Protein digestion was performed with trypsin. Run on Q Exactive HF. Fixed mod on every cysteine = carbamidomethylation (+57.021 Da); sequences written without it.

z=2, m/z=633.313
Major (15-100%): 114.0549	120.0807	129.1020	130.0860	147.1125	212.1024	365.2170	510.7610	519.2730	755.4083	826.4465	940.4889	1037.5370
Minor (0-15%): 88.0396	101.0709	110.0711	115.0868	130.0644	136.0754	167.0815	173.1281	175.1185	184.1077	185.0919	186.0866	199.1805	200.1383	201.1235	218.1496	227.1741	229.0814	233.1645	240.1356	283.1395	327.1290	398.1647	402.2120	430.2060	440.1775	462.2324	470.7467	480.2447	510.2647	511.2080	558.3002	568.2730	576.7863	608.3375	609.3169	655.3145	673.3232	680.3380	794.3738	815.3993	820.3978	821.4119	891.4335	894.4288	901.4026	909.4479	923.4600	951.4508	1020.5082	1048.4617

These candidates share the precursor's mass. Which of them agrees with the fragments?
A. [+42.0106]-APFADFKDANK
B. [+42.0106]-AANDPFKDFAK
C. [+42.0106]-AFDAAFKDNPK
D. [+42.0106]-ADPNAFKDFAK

Pick D, [+42.0106]-ADPNAFKDFAK. Totals of matched b and y ions: 3 for A, 12 for B, 3 for C and 18 for D.

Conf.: 0.99
Marked peaks:
| m/z | ion |
|---|---|
| 519.2730 | y9^2 |
| 129.1020 | y1-H2O |
| 147.1125 | y1 |
| 212.1024 | int(PN) |
| 826.4465 | y7 |
| 114.0549 | b1 |
| 755.4083 | y6 |
| 1037.5370 | y9 |
| 940.4889 | y8 |
| 365.2170 | y3 |
| 510.7610 | y9-NH3^2 |
| 130.0860 | y1-NH3 |
| 120.0807 | immonium F |
| 283.1395 | int(PNA) |
| 218.1496 | y2 |
| 480.2447 | y4 |
| 576.7863 | y10^2 |
| 608.3375 | y5 |
| 470.7467 | y8^2 |
| 229.0814 | b2 |
| 88.0396 | immonium D |
| 901.4026 | b8 |
| 923.4600 | y8-NH3 |
| 440.1775 | b4 |
| 462.2324 | y4-H2O |
| 511.2080 | b5 |
| 184.1077 | int(PN-CO) |
| 398.1647 | int(DPNA) |
| 1020.5082 | y9-NH3 |
| 510.2647 | y9-H2O^2 |
| 327.1290 | int(DPN) |
| 201.1235 | y2-NH3 |
| 568.2730 | y10-NH3^2 |
| 430.2060 | int(PNAF) |
| 558.3002 | int(PNAFK) |
| 200.1383 | y2-H2O |
| 186.0866 | int(NA) |
| 1048.4617 | b9 |